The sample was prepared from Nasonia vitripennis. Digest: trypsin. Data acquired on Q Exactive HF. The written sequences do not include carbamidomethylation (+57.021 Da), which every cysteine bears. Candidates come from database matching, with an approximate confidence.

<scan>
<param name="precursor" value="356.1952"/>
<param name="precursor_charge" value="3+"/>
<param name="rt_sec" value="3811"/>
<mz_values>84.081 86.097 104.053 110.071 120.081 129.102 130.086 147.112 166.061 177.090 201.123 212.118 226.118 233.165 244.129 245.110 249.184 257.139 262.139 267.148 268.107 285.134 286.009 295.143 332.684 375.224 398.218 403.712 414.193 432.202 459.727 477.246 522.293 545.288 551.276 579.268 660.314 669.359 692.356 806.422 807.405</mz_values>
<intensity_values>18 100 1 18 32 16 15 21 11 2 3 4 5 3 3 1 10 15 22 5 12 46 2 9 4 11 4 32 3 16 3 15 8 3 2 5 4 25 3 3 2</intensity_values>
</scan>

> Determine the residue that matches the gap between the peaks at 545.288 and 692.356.
Gap 147.068: phenylalanine (F), residue mass 147.068.

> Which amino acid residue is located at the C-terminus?
Lysine [K].

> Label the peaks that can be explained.
84.081: Imm-K-NH3; 86.097: Imm-L/I; 110.071: Imm-H; 120.081: Imm-F; 129.102: y1-H2O; 130.086: y1-NH3; 147.112: y1; 233.165: a2; 244.129: y2-H2O; 245.110: y2-NH3; 257.139: int FH-CO; 262.139: y2; 267.148: int FF-CO; 285.134: int FH; 295.143: int FF; 375.224: y3; 398.218: b3; 403.712: y6++; 432.202: int FHF; 477.246: y7++; 522.293: y4; 545.288: b4; 579.268: int FHFF; 669.359: y5; 692.356: b5; 806.422: y6

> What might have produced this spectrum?
IFHFFIDK - 99%

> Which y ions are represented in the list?
y1, y2, y3, y4, y5, y6 and y7.